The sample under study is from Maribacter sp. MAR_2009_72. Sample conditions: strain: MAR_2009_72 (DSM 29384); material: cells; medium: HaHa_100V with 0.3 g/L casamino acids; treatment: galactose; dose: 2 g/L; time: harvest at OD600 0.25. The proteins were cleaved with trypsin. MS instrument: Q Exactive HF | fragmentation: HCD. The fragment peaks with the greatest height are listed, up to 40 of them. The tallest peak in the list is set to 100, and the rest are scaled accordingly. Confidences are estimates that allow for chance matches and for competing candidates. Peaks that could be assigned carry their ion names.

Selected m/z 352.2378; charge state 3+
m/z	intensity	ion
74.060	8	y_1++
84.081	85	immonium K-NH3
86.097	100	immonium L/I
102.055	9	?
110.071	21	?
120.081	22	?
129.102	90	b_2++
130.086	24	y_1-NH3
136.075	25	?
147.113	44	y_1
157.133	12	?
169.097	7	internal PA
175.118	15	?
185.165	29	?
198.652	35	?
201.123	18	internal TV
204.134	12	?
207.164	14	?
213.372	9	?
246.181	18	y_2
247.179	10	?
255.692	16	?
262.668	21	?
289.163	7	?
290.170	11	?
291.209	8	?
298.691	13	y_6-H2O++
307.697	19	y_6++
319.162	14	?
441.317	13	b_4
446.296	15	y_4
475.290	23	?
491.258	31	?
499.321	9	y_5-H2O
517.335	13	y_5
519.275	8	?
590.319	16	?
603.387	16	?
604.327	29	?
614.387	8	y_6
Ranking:
1) KKAIPATVVK	high
Modified residues: none
Theoretical neutral mass: 1053.6910 Da
Share of listed intensity explained: 54%
Cleavages seen: 6 of 9
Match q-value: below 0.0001
Observed mass: 1053.692 Da
Stretches of unproven order: A3-I4, T7-V8